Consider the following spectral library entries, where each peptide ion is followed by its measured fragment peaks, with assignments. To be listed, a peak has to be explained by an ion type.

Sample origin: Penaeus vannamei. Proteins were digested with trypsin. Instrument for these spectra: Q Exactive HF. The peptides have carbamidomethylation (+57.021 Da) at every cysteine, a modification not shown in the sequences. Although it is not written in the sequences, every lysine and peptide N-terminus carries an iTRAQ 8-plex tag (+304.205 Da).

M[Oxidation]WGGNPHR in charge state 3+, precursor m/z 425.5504
110.072 109 Imm-H
112.087 93 Imm-R-NH3
158.093 167 y1-NH3
159.091 203 Imm-W
175.119 999 y1
205.118 46 y3^2
409.231 133 y3
452.246 143 b1
580.295 70 y5
637.315 111 y6
823.398 54 y7
Match confidence: high

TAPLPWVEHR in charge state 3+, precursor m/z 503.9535
110.071 922 Imm-H
159.091 448 Imm-W
175.119 352 y1
312.177 283 y2
406.256 132 b1
412.215 145 y6^2
441.221 122 y3
459.281 197 b2-H2O
477.293 999 b2
540.287 287 y4
659.437 108 a4
687.433 179 b4
726.363 274 y5
823.418 577 y6
Match confidence: high

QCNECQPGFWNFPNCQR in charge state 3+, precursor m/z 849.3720
133.043 145 Imm-C(cam)
155.081 299 int(PG)
159.091 293 Imm-W
175.119 240 y1
289.096 87 int(CQ)
301.128 82 int(WN)
302.150 156 int(PGF)
337.655 110 y5^2
404.122 94 int(CNE)
433.267 504 b1
577.253 89 y4
593.300 121 b2
602.271 69 int(PGFWN)
657.272 133 y5-NH3
674.304 999 y5
707.342 151 b3
821.371 333 y6
836.385 309 b4
935.415 415 y7
996.413 167 b5
1096.479 92 a6
1121.495 278 y8
1124.473 436 b6
1325.589 82 y10
1422.639 230 y11
Match confidence: high

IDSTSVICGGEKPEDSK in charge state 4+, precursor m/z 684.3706
133.043 383 Imm-C(cam)
418.292 439 b1
440.231 219 y5^2
451.315 999 y1
533.320 522 b2
538.346 568 y2
656.395 217 y6^2
777.926 588 y9^2
790.419 896 b5-H2O
808.434 525 b5
857.944 607 y10^2
879.473 815 y5
889.490 431 b6-H2O
907.501 670 b6
914.484 246 y11^2
1020.591 230 b7
Match confidence: high